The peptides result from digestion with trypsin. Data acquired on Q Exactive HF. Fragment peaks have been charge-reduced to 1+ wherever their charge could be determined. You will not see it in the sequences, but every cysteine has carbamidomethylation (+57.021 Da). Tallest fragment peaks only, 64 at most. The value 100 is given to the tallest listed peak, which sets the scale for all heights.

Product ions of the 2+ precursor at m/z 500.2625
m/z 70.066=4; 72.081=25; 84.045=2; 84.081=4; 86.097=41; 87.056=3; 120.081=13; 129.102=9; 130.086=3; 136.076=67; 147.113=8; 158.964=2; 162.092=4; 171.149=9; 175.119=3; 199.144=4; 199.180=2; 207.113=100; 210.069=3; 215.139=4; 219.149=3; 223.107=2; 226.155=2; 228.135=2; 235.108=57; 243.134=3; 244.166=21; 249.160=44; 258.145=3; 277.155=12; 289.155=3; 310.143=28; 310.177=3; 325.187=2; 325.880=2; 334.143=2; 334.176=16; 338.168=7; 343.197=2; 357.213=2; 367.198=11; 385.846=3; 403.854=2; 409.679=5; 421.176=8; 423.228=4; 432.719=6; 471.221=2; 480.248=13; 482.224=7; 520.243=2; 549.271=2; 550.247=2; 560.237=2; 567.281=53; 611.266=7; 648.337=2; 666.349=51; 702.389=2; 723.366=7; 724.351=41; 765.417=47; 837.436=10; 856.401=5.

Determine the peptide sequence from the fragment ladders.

The neutral mass of the precursor (m/z 500.2625, 2+) is 998.510 Da.

The y ladder begins at 19.018 (water plus a proton) and is read from the C-terminus:
y1 147.113: +128.095 = K
y2 310.143: +163.030 = M(+31.99)
y3 423.228: +113.085 = L/I
y4 480.248: +57.020 = G
y5 567.281: +87.033 = S
y6 666.349: +99.068 = V
y7 765.417: +99.068 = V
Whole peptide (MH+) minus the last y ion: 234.10 = possibly A + Y, or F + S, or H + P (order not shown)

b fragments, read from the N-terminus, starting with one proton (1.007):
b2 235.108: +234.101 = possibly A + Y, or F + S, or H + P (order not shown)
b3 334.176: +99.068 = V

These singly charged ions give only part of the sequence: <gap 234.101>VVSGLM(+31.99)K. Leu and Ile weigh the same, so both are written L.

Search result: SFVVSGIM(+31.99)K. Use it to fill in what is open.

The gap of 234.101 is SF, calculated 234.100.
Peptide mass: 998.511 Da (calculated).

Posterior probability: 90%
Fragment assignments:
y1	147.113
y2	310.143
y3	423.228
y4	480.248
y5	567.281
y6	666.349
y7	765.417
b2	235.108
b3	334.176
y1-H2O	129.102
y1-NH3	130.086
y5-H2O	549.271
y6-H2O	648.337
a2	207.113
int(VV-CO)	171.149
int(VV)	199.144
int(SGI)	258.145
int(GIM(+31.99))	334.143
int(VVSG)	343.197
int(VSGI)	357.213
int(SGIM(+31.99))	421.176
immonium V	72.081
immonium K-NH3	84.081
immonium L/I	86.097
immonium F	120.081